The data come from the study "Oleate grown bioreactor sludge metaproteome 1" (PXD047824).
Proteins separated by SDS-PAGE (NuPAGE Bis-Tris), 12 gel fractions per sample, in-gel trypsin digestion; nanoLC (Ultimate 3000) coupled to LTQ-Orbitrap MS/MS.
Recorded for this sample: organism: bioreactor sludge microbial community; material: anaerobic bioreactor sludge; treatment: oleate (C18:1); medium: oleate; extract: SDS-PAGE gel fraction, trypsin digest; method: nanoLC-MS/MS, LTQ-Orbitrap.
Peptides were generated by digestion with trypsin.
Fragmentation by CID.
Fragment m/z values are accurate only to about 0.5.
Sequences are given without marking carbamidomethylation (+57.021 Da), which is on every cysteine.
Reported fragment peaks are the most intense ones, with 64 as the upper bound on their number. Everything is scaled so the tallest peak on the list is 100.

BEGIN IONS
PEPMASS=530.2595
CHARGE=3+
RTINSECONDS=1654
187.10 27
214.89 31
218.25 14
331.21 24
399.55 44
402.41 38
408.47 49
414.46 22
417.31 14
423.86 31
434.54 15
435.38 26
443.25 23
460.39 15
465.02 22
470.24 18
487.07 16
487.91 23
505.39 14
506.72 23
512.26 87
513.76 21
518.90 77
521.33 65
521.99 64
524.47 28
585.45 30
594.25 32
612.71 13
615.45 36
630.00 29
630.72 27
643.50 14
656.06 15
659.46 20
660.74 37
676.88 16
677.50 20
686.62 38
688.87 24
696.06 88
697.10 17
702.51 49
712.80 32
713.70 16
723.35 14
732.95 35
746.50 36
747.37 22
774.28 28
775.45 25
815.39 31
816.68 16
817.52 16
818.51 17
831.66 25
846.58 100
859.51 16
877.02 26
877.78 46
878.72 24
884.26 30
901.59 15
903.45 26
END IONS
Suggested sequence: GETDEEIEANVALAK
Chance of being right: 0.99
Modifications: none
Calculated mass: 1587.7628 Da
Mass error: -3.9 ppm
Cleavages seen: 8 of 14
Stretches of unproven order: G1-E2, T3-E6, N10-V11, A14-K15
Peak labels: {"187.10": "b2", "218.25": "y2", "331.21": "y3", "402.41": "y4", "408.47": "y8²⁺", "465.02": "y9²⁺", "487.91": "b9²⁺", "524.47": "p-H2O³⁺", "594.25": "b11²⁺ or y11²⁺", "615.45": "y6", "630.00": "b12²⁺", "677.50": "b13-H2O²⁺", "686.62": "b13²⁺ or y7", "712.80": "b14-H2O²⁺", "774.28": "b7", "815.39": "y8", "903.45": "b8"}